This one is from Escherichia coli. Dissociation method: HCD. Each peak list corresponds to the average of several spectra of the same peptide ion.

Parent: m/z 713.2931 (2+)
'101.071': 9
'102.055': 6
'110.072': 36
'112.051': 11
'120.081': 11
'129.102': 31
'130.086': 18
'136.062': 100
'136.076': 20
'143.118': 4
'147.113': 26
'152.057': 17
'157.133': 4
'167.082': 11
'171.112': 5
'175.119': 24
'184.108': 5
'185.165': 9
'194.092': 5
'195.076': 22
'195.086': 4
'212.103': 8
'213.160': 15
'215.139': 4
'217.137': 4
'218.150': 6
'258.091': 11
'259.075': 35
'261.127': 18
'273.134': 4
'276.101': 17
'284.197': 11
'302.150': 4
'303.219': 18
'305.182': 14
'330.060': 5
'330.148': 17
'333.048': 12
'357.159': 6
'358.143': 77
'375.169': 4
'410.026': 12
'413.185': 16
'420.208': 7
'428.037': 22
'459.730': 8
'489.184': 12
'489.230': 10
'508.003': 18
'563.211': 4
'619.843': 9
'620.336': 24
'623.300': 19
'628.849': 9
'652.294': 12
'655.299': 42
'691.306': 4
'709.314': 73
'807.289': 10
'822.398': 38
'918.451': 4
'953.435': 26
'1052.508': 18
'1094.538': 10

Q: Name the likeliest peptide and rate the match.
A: QM[+15.9949]VMIGYS[+79.9663]DSAK, firm

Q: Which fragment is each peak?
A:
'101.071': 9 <a1>
'102.055': 6 <unknown>
'110.072': 36 <unknown>
'112.051': 11 <unknown>
'120.081': 11 <unknown>
'129.102': 31 <y1-H2O>
'130.086': 18 <y1-NH3>
'136.062': 100 <unknown>
'136.076': 20 <immonium Y>
'143.118': 4 <internal-IG-CO>
'147.113': 26 <y1>
'152.057': 17 <unknown>
'157.133': 4 <unknown>
'167.082': 11 <unknown>
'171.112': 5 <internal-IG>
'175.119': 24 <unknown>
'184.108': 5 <unknown>
'185.165': 9 <unknown>
'194.092': 5 <unknown>
'195.076': 22 <unknown>
'195.086': 4 <unknown>
'212.103': 8 <b2-CH4SO>
'213.160': 15 <unknown>
'215.139': 4 <unknown>
'217.137': 4 <unknown>
'218.150': 6 <y2>
'258.091': 11 <b2-H2O>
'259.075': 35 <b2-NH3>
'261.127': 18 <unknown>
'273.134': 4 <unknown>
'276.101': 17 <b2>
'284.197': 11 <unknown>
'302.150': 4 <internal-MIG>
'303.219': 18 <unknown>
'305.182': 14 <y3>
'330.060': 5 <unknown>
'330.148': 17 <unknown>
'333.048': 12 <unknown>
'357.159': 6 <b3-H2O>
'358.143': 77 <b3-NH3>
'375.169': 4 <b3>
'410.026': 12 <unknown>
'413.185': 16 <unknown>
'420.208': 7 <y4>
'428.037': 22 <unknown>
'459.730': 8 <unknown>
'489.184': 12 <b4-NH3>
'489.230': 10 <y5-H3PO4>
'508.003': 18 <unknown>
'563.211': 4 <unknown>
'619.843': 9 <unknown>
'620.336': 24 <unknown>
'623.300': 19 <unknown>
'628.849': 9 <unknown>
'652.294': 12 <y6-H3PO4>
'655.299': 42 <unknown>
'691.306': 4 <unknown>
'709.314': 73 <y7-H3PO4>
'807.289': 10 <y7>
'822.398': 38 <y8-H3PO4>
'918.451': 4 <unknown>
'953.435': 26 <y9-H3PO4>
'1052.508': 18 <y10-H3PO4>
'1094.538': 10 <unknown>

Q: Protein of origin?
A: Phosphoenolpyruvate carboxylase (ppc, P00864), residues 535 to 546.

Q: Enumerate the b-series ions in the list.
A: b2 and b3.